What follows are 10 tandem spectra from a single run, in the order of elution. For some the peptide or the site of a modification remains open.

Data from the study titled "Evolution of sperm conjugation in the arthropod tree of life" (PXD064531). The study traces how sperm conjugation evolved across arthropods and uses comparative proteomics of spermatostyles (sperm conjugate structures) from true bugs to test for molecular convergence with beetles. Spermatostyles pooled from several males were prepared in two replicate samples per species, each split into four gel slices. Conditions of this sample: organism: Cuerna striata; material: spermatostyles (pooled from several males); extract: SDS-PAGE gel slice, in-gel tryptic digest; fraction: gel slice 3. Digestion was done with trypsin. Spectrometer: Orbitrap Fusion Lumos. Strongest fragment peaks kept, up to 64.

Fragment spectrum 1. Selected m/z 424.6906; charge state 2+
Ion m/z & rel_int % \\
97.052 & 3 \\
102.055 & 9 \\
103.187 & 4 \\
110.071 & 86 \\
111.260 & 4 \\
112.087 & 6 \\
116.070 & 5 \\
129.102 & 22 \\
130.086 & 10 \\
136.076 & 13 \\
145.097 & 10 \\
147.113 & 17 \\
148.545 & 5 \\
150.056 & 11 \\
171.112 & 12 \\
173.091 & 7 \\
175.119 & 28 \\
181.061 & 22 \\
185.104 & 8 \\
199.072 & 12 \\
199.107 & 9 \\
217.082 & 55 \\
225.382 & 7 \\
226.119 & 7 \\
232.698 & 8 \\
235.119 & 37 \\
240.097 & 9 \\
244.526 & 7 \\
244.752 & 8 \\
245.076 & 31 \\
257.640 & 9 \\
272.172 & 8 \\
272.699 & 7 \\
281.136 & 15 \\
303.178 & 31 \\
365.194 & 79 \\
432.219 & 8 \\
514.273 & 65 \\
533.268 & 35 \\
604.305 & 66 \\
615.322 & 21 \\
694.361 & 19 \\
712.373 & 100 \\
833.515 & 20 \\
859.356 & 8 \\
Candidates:
#1 DEATEQR: 90%
Calculated mass: 847.3672 Da
Observed mass: 847.367 Da
Ions assigned:
immonium E	102.055
immonium R-NH3	112.087
y1	175.119
a2	217.082
b2	245.076
y2	303.178
y3	432.219
y4	533.268
y5	604.305

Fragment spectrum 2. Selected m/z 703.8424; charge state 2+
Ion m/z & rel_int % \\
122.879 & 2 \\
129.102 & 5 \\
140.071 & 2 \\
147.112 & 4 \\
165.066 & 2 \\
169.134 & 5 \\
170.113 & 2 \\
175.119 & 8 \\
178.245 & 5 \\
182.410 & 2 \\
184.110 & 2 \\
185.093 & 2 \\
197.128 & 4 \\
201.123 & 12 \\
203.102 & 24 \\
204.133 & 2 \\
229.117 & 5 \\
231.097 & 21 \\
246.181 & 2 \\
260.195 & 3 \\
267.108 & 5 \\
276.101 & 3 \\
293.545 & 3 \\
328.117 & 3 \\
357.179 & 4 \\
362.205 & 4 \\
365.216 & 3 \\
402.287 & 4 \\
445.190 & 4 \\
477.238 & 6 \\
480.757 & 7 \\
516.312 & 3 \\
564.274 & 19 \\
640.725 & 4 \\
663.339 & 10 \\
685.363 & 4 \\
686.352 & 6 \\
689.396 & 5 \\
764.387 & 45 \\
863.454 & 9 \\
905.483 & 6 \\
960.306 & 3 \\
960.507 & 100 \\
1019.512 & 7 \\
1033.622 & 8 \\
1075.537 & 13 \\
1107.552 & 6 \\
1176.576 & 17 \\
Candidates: no peptide assigned
Observed mass: 1405.670 Da

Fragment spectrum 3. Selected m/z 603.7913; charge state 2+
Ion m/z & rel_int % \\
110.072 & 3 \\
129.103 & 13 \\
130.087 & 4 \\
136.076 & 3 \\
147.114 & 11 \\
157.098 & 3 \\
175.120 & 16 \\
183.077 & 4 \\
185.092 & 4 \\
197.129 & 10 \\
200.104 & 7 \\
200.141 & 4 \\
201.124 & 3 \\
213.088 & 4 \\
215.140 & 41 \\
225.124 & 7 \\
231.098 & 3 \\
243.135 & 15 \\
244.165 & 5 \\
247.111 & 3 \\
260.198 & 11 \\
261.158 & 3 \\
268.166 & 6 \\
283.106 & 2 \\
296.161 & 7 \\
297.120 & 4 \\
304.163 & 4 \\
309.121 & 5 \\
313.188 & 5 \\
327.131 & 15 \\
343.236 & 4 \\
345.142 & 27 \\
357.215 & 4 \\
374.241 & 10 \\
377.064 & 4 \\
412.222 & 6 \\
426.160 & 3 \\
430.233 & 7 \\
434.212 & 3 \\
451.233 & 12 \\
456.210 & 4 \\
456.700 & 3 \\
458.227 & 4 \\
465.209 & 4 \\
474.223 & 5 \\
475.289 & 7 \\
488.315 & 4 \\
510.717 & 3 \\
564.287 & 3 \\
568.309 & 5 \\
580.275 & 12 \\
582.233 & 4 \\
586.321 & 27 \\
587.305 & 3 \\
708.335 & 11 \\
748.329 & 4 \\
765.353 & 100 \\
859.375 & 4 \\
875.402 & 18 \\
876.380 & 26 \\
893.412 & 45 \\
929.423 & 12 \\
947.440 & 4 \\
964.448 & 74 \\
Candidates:
#1 LEQQQEEFR: 70%
Observed mass: 1205.568 Da
Ions assigned:
y1	175.120
a2	215.140
b2-H2O	225.124
b2	243.135
y3	451.233
y4	580.275
y5	708.335
y7	964.448

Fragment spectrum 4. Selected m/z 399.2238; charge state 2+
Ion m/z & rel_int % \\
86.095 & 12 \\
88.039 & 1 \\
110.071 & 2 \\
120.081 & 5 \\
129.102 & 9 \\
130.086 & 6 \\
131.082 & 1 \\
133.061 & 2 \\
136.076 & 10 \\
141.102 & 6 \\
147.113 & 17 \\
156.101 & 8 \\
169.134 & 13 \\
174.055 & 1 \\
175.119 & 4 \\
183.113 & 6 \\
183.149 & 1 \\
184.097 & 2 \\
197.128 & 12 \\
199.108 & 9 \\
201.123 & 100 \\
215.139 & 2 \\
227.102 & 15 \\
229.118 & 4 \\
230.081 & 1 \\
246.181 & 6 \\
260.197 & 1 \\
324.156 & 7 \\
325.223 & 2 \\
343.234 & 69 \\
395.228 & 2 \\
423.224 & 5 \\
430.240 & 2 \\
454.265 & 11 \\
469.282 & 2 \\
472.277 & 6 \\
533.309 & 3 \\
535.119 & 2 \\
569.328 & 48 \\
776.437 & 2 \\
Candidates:
#1 DIPEPVK: 95%
Calculated mass: 796.4331 Da
Observed mass: 796.433 Da
Ions assigned:
immonium L/I	86.095
a1	88.039
y1-H2O	129.102
y1-NH3	130.086
y1	147.113
int(PV-CO)	169.134
int(PV)	197.128
int(PE-CO)	199.108
a2	201.123
int(PE)	227.102
b2	229.118
y2	246.181
int(PEP)	324.156
y3-H2O	325.223
y3	343.234
int(PEPV)	423.224
y4-H2O	454.265
y4	472.277
y5	569.328

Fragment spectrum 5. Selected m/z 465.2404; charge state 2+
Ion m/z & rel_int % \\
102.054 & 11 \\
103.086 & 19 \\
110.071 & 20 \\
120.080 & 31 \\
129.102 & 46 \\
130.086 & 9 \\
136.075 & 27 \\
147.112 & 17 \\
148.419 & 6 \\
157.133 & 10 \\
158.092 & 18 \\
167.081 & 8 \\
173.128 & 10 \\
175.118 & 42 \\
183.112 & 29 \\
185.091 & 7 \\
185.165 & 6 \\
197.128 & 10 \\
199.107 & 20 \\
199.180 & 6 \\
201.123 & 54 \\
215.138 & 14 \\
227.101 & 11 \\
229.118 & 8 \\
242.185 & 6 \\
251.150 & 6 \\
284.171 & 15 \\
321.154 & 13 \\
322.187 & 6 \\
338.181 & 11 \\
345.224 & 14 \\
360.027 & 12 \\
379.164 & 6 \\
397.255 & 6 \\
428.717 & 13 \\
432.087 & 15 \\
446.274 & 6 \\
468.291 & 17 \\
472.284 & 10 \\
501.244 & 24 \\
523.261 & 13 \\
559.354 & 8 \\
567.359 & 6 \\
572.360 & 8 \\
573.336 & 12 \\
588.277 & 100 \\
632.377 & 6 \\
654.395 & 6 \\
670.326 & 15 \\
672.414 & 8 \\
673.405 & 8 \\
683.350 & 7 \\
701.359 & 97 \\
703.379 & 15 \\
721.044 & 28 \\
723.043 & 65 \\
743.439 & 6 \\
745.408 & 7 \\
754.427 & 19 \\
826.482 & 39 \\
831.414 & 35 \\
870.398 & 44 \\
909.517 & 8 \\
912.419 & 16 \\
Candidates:
#1 EVLSYYR: 90%
Calculated mass: 928.4654 Da
Observed mass: 928.466 Da
Ions assigned:
a1	102.054
immonium Y	136.075
y1-NH3	158.092
y1	175.118
a2	201.123
b2	229.118
y2-NH3	321.154
y2	338.181
y3	501.244
y4	588.277
y5-H2O	683.350
y5	701.359

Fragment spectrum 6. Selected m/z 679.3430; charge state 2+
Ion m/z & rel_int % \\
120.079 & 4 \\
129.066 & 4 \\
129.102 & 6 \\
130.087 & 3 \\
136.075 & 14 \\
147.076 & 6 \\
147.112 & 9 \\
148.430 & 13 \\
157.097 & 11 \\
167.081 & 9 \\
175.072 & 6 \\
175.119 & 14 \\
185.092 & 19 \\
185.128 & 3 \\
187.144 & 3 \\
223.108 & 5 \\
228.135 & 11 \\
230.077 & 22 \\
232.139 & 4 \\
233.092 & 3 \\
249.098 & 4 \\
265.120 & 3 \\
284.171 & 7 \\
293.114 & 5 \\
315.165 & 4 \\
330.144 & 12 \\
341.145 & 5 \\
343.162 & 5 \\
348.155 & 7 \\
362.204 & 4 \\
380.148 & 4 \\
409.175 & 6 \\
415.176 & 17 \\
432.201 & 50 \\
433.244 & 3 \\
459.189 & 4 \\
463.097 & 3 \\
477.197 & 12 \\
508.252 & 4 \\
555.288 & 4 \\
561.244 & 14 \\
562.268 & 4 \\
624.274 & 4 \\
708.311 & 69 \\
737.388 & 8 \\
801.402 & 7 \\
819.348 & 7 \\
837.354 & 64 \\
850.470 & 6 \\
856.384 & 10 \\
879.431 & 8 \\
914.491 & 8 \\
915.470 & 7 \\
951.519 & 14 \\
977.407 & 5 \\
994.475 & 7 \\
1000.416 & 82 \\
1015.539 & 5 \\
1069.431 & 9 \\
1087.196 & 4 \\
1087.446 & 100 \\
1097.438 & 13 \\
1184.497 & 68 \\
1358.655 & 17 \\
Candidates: unknown
Observed mass: 1356.671 Da
Seems to contain ions of: SSPSYEFEPC(+57.02)R, charge 2, m/z 679.79; its peaks: b2 175.072, y1 175.119, y3 432.201, y4 561.244, y5 708.311, y6 837.354, y7 1000.416, y8 1087.446, y9 1184.497

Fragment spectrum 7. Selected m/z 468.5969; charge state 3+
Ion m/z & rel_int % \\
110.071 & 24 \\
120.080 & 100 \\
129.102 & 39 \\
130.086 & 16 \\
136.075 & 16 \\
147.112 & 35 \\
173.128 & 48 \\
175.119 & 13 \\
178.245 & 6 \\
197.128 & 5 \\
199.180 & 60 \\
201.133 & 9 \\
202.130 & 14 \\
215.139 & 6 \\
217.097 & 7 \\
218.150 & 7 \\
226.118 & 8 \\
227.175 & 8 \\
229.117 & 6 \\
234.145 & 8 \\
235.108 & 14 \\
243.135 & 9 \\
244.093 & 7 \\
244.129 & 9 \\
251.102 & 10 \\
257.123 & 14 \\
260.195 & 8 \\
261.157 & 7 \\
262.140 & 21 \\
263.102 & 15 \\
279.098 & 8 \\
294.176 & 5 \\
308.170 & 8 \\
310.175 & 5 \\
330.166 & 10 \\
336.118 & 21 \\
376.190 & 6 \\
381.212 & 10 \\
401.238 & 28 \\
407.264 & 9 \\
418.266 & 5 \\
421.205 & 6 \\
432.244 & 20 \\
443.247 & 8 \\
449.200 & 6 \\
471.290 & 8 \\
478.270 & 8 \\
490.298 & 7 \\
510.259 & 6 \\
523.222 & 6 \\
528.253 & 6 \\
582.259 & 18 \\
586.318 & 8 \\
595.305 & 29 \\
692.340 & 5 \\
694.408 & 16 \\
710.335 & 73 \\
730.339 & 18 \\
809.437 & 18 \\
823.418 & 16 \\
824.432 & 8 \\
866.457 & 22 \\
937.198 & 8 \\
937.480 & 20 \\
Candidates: unassigned
Observed mass: 1402.769 Da
Seems to contain ions of: AGDSSLFIK, charge 2, m/z 469.25; its peaks: y1 147.112, b3 244.093, y2 260.195, y3 407.264, y6 694.408, y7 809.437, y8 866.457

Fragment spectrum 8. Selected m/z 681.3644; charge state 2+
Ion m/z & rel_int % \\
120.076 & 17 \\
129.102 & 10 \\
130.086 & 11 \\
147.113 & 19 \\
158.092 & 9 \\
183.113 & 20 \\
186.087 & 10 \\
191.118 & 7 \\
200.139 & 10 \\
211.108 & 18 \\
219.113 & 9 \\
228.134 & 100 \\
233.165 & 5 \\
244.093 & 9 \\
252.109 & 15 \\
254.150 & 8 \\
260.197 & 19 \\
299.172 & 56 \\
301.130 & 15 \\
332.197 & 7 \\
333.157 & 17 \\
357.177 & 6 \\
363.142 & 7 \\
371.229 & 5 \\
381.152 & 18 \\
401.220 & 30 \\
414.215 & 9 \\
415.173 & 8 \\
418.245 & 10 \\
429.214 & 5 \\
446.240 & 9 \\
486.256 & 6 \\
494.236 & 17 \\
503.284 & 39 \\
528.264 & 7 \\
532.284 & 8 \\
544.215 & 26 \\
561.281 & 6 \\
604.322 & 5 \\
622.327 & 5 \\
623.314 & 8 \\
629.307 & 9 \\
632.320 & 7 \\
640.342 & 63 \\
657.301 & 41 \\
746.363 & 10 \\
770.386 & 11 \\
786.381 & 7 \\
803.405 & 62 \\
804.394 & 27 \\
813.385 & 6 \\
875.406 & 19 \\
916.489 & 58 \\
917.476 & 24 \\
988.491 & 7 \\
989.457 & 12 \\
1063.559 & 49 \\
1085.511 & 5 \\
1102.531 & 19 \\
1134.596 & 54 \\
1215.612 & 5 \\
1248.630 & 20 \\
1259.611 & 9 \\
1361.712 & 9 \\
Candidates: none found
Observed mass: 1360.714 Da

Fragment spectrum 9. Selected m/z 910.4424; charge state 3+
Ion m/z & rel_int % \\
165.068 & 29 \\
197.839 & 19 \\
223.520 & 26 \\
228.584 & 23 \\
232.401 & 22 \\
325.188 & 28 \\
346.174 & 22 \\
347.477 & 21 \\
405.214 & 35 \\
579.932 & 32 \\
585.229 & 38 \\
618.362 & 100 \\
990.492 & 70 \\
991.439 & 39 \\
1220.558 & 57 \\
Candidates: no reliable match
Observed mass: 2728.305 Da

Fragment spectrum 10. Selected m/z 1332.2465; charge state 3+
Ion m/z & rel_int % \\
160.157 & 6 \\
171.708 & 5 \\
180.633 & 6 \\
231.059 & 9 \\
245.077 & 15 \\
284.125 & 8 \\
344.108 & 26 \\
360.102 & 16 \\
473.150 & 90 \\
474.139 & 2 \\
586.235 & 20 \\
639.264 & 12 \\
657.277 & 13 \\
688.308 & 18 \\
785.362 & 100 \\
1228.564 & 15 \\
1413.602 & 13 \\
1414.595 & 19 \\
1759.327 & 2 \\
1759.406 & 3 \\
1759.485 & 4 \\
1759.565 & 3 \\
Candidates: no reliable match
Observed mass: 3993.718 Da